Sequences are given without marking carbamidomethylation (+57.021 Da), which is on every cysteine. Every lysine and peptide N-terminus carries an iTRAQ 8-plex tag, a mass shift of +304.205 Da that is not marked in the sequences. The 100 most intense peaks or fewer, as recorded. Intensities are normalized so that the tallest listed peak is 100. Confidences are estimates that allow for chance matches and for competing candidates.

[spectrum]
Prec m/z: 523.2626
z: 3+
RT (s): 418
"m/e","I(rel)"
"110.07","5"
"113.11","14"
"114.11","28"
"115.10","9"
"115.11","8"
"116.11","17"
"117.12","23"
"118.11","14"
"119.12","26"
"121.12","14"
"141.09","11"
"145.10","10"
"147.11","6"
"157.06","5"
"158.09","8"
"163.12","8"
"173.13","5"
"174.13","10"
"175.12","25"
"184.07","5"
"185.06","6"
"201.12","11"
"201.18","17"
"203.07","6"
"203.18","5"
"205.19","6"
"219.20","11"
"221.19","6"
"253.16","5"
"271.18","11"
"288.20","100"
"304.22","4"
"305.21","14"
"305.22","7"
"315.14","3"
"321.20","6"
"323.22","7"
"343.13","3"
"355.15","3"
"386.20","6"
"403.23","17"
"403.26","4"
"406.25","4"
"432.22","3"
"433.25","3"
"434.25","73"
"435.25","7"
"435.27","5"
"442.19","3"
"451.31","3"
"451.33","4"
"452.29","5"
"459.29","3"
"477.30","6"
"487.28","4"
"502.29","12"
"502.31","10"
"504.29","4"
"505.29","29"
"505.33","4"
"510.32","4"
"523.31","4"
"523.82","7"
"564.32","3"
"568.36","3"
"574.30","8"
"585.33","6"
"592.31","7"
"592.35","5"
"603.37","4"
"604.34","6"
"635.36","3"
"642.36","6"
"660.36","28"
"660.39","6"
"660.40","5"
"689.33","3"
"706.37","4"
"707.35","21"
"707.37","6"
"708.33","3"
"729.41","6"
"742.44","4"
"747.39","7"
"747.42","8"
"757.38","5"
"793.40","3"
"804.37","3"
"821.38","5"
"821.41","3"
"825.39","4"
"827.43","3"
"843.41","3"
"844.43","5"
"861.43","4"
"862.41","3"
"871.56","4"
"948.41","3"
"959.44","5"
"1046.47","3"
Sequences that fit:
- EASDNSGTVDLR | 99%
Theoretical neutral mass: 1566.7792 Da; Precursor mass error: -8.4 ppm; Matched intensity: 70%; Backbone bonds with an ion: 10 of 11; Measured neutral mass: 1566.766 Da
Marked peaks: y2 (288.20), b1 (434.25), b2 (505.29), tag reporter (114.11), y6 (660.36), tag reporter (119.12), y1 (175.12), tag reporter (117.12), b4 (707.35), y3 (403.23), tag reporter (116.11), tag reporter (121.12), intact tag (305.21), tag reporter (118.11), tag reporter (113.11), y4 (502.29), y2-NH3 (271.18), int. TV (201.12), tag reporter (115.10), tag reporter (115.11), y1-NH3 (158.09), b3-H2O (574.30), y7 (747.39), b1 iso1 (435.25), b3 (592.31), int. SD (203.07), a2 (477.30), y7-H2O (729.41), y6-H2O (642.36), y5-H2O (585.33), int. SD-H2O (185.06), y3-NH3 (386.20), b5 (821.38), y8-NH3 (844.43), y9-NH3 (959.44), int. TV-CO (173.13), b1 iso1 (435.27), b2-H2O (487.28), y8 (861.43), a1 (406.25), b7-NH3 (948.41), a5 (793.40), y10-NH3 (1046.47), a3 (564.32), b4-H2O (689.33), y8-H2O (843.41), b5-NH3 (804.37)

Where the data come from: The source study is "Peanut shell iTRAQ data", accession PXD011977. Organism of origin: Arachis hypogaea. Sample details: run type: fraction series; material: shell; extract: high-pH reversed-phase peptide fraction; itraq channels: mixed treatment conditions. Proteolysis was carried out with trypsin. The mass spectrometer was TripleTOF 5600.